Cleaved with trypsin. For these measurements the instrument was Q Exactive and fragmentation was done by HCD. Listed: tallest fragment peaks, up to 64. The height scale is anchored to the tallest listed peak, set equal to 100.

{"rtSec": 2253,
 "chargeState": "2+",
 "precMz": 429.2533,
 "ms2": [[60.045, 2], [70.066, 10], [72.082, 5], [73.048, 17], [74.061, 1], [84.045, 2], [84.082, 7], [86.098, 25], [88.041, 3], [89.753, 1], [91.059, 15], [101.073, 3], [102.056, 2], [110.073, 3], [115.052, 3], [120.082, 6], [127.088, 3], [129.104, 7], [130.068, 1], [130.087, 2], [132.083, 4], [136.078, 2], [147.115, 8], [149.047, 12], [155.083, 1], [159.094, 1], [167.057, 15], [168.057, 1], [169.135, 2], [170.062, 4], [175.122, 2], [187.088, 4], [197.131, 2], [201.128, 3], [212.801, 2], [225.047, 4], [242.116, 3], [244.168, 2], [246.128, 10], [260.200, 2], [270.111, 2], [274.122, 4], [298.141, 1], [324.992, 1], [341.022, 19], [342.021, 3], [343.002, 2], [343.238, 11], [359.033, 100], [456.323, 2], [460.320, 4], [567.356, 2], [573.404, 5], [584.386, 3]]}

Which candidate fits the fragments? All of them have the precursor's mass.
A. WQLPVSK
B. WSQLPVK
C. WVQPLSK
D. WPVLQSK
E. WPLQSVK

B, which is WSQLPVK.

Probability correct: 98%
Ions assigned: 60.05 (immonium S), 70.07 (immonium P), 72.08 (immonium V), 84.05 (immonium Q-NH3), 84.08 (immonium K-NH3), 86.10 (immonium L/I), 101.07 (immonium Q), 129.10 (y1-H2O), 130.09 (y1-NH3), 147.12 (y1), 159.09 (immonium W), 246.13 (a2), 274.12 (b2), 343.24 (y3), 456.32 (y4), 567.36 (y5-NH3), 584.39 (y5)